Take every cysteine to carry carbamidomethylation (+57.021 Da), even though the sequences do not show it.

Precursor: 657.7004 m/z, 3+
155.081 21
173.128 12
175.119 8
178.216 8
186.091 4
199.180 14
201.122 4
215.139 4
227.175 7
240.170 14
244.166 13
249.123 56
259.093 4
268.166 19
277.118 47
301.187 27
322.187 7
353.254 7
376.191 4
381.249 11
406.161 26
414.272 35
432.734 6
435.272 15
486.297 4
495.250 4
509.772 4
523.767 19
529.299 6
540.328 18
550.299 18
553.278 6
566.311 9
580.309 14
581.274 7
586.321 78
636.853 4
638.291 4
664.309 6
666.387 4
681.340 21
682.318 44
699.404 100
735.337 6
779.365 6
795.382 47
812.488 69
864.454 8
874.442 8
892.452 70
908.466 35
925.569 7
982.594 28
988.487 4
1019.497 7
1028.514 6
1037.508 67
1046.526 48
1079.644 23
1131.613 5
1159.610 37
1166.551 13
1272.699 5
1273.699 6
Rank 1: SLQDHTPLPGIIIGDIGPK, high
Modifications: none; Mass error: -2.2 ppm; Intensity explained: 63%; Backbone bonds with an ion: 14 of 18; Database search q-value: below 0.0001; Observed mass: 1970.079 Da; Residues the ladder does not order: S1-L2, Q3-H5, P18-K19
Fragment matches:
155.081,int PG
173.128,a2
199.180,int II-CO
201.122,b2
227.175,int II
244.166,y2
268.166,int LPG
301.187,y3
381.249,int LPGI
414.272,y4
495.250,b9 2+
523.767,b10 2+
529.299,y5
540.328,y11 2+
580.309,b11 2+
581.274,b5
586.321,y6
636.853,b12 2+
664.309,b6-H2O
682.318,b6
699.404,y7
779.365,b7
812.488,y8
864.454,a8
874.442,b8-H2O
892.452,b8
925.569,y9
982.594,y10
1028.514,b10-H2O
1046.526,b10
1079.644,y11
1131.613,a11
1159.610,b11
1272.699,b12
1273.699,b12 13C
Looks chimeric with: FEELNMDLFR (2+, m/z 657.31): y1 175.119, b2 277.118, y2 322.187, b3 406.161, y3 435.272, y4 550.299, y5 681.340, y6 795.382, y7 908.466, y8 1037.508, y9 1166.551

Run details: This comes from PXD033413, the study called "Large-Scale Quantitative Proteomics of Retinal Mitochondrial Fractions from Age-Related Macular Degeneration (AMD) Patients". organism=Homo sapiens. The proteins were cleaved with trypsin. Data were collected on Orbitrap Fusion Lumos.